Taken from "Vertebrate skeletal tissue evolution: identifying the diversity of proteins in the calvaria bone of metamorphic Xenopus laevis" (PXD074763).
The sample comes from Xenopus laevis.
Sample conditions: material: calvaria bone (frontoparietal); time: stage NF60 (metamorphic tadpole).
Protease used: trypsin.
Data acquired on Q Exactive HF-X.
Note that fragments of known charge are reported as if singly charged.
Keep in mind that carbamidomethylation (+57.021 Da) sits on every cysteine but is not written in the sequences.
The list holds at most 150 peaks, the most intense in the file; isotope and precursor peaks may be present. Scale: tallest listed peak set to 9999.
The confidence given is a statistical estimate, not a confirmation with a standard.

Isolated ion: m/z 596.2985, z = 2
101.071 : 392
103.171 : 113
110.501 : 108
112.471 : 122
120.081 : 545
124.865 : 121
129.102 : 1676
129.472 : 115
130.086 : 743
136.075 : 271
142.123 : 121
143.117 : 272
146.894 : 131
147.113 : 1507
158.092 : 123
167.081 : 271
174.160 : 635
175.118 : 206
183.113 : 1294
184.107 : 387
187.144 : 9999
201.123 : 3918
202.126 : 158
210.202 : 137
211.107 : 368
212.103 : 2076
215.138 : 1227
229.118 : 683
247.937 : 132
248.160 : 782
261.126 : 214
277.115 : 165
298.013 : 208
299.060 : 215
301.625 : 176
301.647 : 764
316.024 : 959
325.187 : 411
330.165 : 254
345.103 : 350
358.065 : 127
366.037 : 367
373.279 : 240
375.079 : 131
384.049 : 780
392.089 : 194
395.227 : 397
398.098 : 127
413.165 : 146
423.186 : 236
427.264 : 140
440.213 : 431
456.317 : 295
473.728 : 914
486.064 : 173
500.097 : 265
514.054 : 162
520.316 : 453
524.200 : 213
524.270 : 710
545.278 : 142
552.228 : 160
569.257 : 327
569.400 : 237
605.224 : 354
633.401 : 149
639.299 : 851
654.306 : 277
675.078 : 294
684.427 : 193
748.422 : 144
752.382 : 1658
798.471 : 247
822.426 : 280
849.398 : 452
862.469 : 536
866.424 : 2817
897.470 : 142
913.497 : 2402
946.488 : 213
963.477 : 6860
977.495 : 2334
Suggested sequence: EVPNLDEFTK
Reliability: firm
Modifications: none; Formula: C53H82N12O19; Calculated mass: 1190.5819 Da; Matched intensity: 44%; Bonds covered: 8 of 9; Protein match: Apolipoprotein C-I (XELAEV_18040787mg, A0A974CAB9); Protein positions: 24-33
Annotation: immonium F = 120.081, y1-18 = 129.102, y1-17 = 130.086, y1 = 147.113, a2 = 201.123, a2 13C = 202.126, b2-18 = 211.107, b2 = 229.118, y2 = 248.160, int. PNL = 325.187, y3 = 395.227, b4-17 = 423.186, b4 = 440.213, y8-17(2+) = 473.728, y4 = 524.270, int. PNLDE = 569.257, y5 = 639.299, y6 = 752.382, y7-17 = 849.398, y7 = 866.424, y8 = 963.477